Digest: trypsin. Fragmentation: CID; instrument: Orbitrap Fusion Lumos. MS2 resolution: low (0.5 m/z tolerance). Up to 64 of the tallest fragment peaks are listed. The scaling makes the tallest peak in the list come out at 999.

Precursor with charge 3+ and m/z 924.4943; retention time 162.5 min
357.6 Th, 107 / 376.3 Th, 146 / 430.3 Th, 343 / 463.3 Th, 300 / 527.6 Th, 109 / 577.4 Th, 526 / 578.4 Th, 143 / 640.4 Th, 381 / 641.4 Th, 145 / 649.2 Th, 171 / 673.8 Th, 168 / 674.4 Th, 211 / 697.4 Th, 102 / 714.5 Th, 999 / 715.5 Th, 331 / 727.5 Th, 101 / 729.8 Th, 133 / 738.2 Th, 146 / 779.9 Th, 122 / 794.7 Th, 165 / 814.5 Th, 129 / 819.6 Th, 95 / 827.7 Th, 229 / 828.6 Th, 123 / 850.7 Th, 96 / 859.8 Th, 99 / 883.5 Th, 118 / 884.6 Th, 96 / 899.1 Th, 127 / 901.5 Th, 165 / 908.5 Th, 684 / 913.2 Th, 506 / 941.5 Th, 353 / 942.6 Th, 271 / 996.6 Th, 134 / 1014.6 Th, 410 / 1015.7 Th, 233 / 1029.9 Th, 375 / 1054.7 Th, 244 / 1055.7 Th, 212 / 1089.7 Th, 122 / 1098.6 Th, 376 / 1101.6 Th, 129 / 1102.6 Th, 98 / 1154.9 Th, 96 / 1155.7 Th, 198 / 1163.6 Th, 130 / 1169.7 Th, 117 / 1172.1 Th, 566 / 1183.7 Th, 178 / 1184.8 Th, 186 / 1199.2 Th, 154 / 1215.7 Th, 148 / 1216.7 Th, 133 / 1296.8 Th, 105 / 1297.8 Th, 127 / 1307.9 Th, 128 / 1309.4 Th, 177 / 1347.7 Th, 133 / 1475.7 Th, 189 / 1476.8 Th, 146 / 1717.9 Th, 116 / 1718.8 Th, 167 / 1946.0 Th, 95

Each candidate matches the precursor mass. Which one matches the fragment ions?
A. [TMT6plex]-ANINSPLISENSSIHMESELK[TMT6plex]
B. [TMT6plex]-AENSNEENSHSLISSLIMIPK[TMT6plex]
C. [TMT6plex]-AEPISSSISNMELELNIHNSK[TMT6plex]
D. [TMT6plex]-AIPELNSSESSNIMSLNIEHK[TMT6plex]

[TMT6plex]-AEPISSSISNMELELNIHNSK[TMT6plex], choice C.

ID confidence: very high
Fragment ions:
  376.3 y1
  430.3 b2
  463.3 y2
  577.4 y3
  578.4 y3 iso1
  640.4 b4
  641.4 b4 iso1
  673.8 b11^2+
  697.4 y4-17
  714.5 y4
  715.5 y4 iso1
  727.5 b5
  814.5 b6
  827.7 y5 or y12-17^2+
  850.7 b14-18^2+
  859.8 b14^2+
  883.5 b7-18
  901.5 b7
  941.5 y6
  942.6 y6 iso1
  996.6 b8-18
  1014.6 b8
  1015.7 b8 iso1
  1029.9 b17^2+
  1054.7 y7
  1098.6 b18^2+
  1101.6 b9
  1102.6 b9 iso1
  1183.7 y8
  1215.7 b10
  1216.7 b10 iso1
  1296.8 y9
  1475.7 b12
  1476.8 b12 iso1
  1717.9 b14